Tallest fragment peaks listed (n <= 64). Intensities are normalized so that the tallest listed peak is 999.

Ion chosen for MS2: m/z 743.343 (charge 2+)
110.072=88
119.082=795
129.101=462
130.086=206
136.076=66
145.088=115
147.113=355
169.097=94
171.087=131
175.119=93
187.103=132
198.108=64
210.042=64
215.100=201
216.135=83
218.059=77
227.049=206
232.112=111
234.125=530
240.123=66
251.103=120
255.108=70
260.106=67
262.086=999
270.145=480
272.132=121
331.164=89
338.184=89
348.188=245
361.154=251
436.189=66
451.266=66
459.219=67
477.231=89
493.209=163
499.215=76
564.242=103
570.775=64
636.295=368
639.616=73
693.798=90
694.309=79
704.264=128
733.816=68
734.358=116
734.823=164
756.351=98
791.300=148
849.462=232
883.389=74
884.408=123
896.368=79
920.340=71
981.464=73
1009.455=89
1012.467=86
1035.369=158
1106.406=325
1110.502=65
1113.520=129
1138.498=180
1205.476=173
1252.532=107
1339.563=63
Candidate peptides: no confident match
Observed mass: 1484.671 Da

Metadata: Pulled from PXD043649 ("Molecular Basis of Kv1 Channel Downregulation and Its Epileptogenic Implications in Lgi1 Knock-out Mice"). Derived from Mus musculus. The sample: extract: anti-Kv1.2 immunoprecipitate (CHAPS-solubilised). The protease here was trypsin. MS/MS acquired on Q Exactive.